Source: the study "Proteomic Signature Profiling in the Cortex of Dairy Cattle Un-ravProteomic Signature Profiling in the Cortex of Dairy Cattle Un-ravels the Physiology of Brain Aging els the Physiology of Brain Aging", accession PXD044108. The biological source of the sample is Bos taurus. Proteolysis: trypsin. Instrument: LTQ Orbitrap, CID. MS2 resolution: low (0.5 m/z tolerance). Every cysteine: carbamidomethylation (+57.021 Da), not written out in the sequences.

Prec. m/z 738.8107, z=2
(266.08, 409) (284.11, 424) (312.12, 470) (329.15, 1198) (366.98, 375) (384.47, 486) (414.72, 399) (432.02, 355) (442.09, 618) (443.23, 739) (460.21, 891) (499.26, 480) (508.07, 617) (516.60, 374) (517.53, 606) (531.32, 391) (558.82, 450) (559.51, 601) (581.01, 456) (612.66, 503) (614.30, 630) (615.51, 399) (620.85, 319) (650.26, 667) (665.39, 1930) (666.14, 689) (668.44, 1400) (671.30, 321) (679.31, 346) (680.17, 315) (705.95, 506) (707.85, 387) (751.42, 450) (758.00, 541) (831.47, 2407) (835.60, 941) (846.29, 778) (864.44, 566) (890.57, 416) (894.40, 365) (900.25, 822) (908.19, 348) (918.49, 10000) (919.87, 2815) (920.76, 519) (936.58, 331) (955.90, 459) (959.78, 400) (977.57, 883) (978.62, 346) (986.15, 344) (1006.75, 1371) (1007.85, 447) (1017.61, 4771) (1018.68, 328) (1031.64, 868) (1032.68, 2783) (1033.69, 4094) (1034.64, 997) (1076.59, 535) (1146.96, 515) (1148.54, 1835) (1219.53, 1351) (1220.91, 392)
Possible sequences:
#1 CPAMVSYCMTTR, probability 0.99
Modified residues: only the fixed ones
Backbone bonds with an ion: 6 of 11
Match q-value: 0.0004
Organism: Bos taurus
Explained peaks:
- 329.15: b3
- 442.09: b4-H2O
- 460.21: b4
- 531.32: a5
- 668.44: y5
- 831.47: y6
- 918.49: y7
- 1017.61: y8
- 1018.68: y8 M+1
- 1148.54: y9
- 1219.53: y10